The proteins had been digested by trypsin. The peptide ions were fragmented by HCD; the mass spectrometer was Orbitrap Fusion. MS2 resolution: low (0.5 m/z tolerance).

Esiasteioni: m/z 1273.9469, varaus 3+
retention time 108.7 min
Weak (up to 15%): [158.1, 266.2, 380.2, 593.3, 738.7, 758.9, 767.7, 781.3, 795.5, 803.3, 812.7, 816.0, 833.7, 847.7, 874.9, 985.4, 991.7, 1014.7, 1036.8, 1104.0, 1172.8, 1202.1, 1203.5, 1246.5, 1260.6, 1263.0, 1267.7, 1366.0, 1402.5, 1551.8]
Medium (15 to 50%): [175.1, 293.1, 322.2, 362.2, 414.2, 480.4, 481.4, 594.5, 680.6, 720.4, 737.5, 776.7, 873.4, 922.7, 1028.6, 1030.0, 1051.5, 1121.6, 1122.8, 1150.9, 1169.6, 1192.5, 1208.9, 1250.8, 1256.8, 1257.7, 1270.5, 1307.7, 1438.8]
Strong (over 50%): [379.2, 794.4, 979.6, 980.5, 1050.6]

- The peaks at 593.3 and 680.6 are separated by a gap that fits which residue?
  Gap 87.3: serine (S), residue mass 87.0.

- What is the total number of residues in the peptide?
  36 residues.

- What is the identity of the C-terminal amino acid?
  R (arginine).

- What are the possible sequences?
  NTYANHAFENFEIAAYESLLTIGEAAGQGGSLTGFR [0.98]

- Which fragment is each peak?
  175.1: y1, 322.2: y2, 480.4: y4, 593.3: y5, 680.6: y6, 737.5: y7, 794.4: y8, 979.6: y10, 1050.6: y11, 1121.6: y12, 1307.7: y14, 874.9: y18++, 1551.8: b13, 776.7: b13++, 847.7: b15++, 158.1: y1-NH3, 362.2: y3-NH3 or b3-NH3, 379.2: b3 or y3, 795.5: y8 isotope, 980.5: y10 isotope, 1122.8: y12 isotope